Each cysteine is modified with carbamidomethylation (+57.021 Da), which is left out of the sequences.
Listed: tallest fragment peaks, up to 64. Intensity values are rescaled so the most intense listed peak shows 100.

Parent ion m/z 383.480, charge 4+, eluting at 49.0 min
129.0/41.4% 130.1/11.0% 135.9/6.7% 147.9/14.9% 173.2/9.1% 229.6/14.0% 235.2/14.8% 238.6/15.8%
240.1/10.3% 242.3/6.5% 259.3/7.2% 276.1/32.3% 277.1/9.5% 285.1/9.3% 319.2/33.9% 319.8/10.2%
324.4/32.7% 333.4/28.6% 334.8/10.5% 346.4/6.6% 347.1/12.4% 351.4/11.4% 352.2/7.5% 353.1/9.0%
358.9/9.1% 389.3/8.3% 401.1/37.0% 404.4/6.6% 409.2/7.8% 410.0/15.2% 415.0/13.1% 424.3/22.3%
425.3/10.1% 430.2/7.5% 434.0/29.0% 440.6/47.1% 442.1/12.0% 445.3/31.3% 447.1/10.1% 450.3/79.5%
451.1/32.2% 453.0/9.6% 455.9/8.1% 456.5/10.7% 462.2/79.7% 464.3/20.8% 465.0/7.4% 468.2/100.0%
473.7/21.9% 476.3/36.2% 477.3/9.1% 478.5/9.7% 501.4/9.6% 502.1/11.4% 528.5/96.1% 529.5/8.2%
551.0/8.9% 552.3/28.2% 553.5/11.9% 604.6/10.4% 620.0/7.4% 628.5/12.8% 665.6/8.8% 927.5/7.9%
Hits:
  (-17.03)-QGVRKIYVKSIKE [99%]
Elemental formula: C70H119N19O19 | Share of listed intensity explained: 41% | Backbone bonds with an ion: 9 of 12 | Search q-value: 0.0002 | Species: Schizosaccharomyces pombe | Measured neutral mass: 1529.891 Da | Order taken from the database: Q1-R4
Peaks accounted for:
mz,ion
528.5,b9²⁺
462.2,b12³⁺
476.3,y4
324.4,b6-H2O²⁺
276.1,y2
434.0,y7²⁺
333.4,b6²⁺
552.3,b5
424.3,b4
464.3,b8²⁺
238.6,y4²⁺
147.9,y1
415.0,b7²⁺
628.5,b11²⁺
553.5,b5 13C
240.1,a3
477.3,y4 13C
389.3,y3
927.5,b8
259.3,y2-NH3
135.9,Y immonium

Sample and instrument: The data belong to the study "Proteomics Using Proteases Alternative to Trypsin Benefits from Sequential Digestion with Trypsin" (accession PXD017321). Species: Schizosaccharomyces pombe OY26. The study compares proteases alternative to trypsin (elastase, AspN, GluC, chymotrypsin, proteinase K), alone or in sequential digestion with trypsin, for protein identification and sequence coverage in fission yeast whole cell lysates. The runs deposited here are replicate digests of one lysate with AspN or GluC. Sample details: strain: oy26; material: whole cell lysate; extract: in-gel digest with GluC. Enzyme used for proteolysis: Glu-C. Recorded with CID fragmentation (instrument: LTQ Orbitrap Elite). Low-resolution MS/MS; allow 0.5 m/z on fragment masses.